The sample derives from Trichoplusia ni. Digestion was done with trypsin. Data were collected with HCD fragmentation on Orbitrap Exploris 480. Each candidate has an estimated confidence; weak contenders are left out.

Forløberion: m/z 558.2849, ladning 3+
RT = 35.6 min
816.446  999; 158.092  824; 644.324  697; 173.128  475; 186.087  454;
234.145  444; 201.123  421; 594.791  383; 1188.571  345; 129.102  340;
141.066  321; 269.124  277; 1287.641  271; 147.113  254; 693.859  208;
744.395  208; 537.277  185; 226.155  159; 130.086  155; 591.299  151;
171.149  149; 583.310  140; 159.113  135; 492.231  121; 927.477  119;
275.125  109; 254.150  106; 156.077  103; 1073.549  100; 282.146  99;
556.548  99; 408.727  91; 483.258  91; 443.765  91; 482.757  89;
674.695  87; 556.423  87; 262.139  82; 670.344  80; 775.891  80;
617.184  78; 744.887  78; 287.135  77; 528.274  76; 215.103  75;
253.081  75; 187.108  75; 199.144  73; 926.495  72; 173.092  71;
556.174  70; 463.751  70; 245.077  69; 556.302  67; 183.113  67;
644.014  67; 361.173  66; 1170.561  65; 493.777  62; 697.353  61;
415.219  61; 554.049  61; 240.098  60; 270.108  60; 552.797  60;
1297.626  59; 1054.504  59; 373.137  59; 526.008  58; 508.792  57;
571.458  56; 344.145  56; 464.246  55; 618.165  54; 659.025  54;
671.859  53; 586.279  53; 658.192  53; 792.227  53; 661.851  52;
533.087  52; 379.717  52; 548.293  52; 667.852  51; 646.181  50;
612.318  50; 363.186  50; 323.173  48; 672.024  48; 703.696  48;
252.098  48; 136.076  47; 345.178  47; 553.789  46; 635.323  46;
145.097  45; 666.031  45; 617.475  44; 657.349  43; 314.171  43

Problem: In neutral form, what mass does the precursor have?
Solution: First m/z − 1.00728, then × 3: 1671.833 Da.

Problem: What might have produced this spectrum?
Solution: NATVVDEQPKVEESK
Assignment confidence: near certain
Other candidates: -

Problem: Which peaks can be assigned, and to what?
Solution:
ion	m/z
y1	147.113
y2	234.145
y3	363.186
y4	492.231
y5	591.299
y7	816.446
y7++	408.727
y9	1073.549
y9++	537.277
y10	1188.571
y10++	594.791
y11	1287.641
y11++	644.324
y12++	693.859
b2	186.087
b3	287.135
y1-H2O	129.102
y1-NH3	130.086
y3-H2O	345.178
y3-H2O++	173.092
y8-H2O	926.495
y8-NH3	927.477
y8-H2O++	463.751
y8-NH3++	464.246
y9-H2O++	528.274
y10-H2O	1170.561
y10-NH3++	586.279
y11-H2O++	635.323
b3-H2O	269.124
b3-NH3	270.108
a2	158.092
int(VV-CO)	171.149
int(TV-CO)	173.128
int(TV-H2O)	183.113
int(VD-CO)	187.108
int(VV)	199.144
int(TV)	201.123
int(VD)	215.103
int(PK)	226.155
int(DE)	245.077
int(VVD)	314.171
int(VDE)	344.145
int(DEQ)	373.137
int(TVVD)	415.219
int(EQPK)	483.258
int(PKVEE)	583.310
int(PKVEES)	670.344

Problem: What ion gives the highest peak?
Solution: mz=816.446; ion=y7; description=the last 7 residues (PKVEESK), charge 1+

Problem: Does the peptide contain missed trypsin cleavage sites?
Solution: 1 (after K10).

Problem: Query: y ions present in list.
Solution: y1, y2, y3, y4, y5, y7, y9, y10, y11 and y12.

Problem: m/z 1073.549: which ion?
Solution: m/z: 1073.549 | Ion: y9 | Description: the last 9 residues (EQPKVEESK), charge 1+